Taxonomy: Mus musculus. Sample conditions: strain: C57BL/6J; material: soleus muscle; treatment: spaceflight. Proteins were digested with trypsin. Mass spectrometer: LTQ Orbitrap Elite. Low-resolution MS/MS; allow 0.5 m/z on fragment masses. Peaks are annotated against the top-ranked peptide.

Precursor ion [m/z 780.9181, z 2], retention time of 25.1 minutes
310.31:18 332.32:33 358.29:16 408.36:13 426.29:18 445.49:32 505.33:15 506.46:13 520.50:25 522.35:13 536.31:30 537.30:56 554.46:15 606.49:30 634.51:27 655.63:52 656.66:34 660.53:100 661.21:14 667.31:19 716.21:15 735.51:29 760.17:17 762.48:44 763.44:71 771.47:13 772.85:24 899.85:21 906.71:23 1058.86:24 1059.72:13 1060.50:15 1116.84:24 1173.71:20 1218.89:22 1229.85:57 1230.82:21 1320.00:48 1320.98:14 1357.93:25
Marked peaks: 332.32 [y2 +K[+57.0215]K] | 445.49 [y3 +L] | 655.63 [y5 +PL] | 1058.86 [y8 +C[+57.0215]DK] | 1218.89 [y9 +C[+57.0215]] | 1320.00 [y10 +T] | 660.53 [y10(2+)] | 906.71 [b7] | 1116.84 [b9 +PL] | 1229.85 [b10 +L] | 1059.72 [y8 isotope] | 1230.82 [b10 isotope] | 1320.98 [y10 isotope]
Top candidate: LQTC[+57.0215]C[+57.0215]DKPLLK[+57.0215]K
Estimated confidence: tentative, 60%
Lower-ranked matches: LQTC[+57.0215]C[+57.0215]DKPLLKK[+57.0215] [speculative, 15%]; anything else [speculative, 25%]